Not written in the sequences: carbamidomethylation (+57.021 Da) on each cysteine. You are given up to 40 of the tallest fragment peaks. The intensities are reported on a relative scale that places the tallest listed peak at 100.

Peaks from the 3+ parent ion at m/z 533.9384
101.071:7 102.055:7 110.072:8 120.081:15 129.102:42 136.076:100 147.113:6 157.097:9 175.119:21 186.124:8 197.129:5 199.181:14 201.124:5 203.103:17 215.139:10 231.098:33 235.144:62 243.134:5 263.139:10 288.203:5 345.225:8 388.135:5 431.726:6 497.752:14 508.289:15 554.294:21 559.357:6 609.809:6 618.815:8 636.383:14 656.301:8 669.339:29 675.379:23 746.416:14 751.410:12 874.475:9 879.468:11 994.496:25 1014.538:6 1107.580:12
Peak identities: [(175.119, "y_1 +R"), (345.225, "y_3 +AV"), (508.289, "y_4 +Y"), (636.383, "y_5 +K"), (751.410, "y_6 +D"), (879.468, "y_7 +Q"), (994.496, "y_8 +D"), (497.752, "y_8(2+)"), (1107.580, "y_9 +I"), (554.294, "y_9(2+)"), (618.815, "y_10(2+) +E"), (669.339, "y_11(2+) +T"), (263.139, "b_2 +YV"), (431.726, "y_7-NH3(2+)"), (609.809, "y_10-H2O(2+)"), (235.144, "a_2"), (201.124, "internal VT"), (203.103, "internal TE-CO"), (215.139, "internal EI-CO"), (231.098, "internal TE"), (243.134, "internal EI"), (101.071, "immonium Q"), (102.055, "immonium E"), (136.076, "immonium Y")]
What it could be:
1. YVTEIDQDKYAVR, probability 99%
Theoretical neutral mass: 1598.7940 Da
Bonds covered: 10 of 12
Source protein: Filamin-A (FLNA, P21333)
Taxon: Homo sapiens

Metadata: Sample origin: Homo sapiens. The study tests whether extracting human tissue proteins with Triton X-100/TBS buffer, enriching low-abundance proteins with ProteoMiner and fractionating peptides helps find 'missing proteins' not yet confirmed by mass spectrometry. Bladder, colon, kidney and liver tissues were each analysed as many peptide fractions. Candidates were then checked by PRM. Recorded for this sample: material: kidney tissue; method: LC-MS/MS, Q Exactive HF. Fragmentation type: HCD.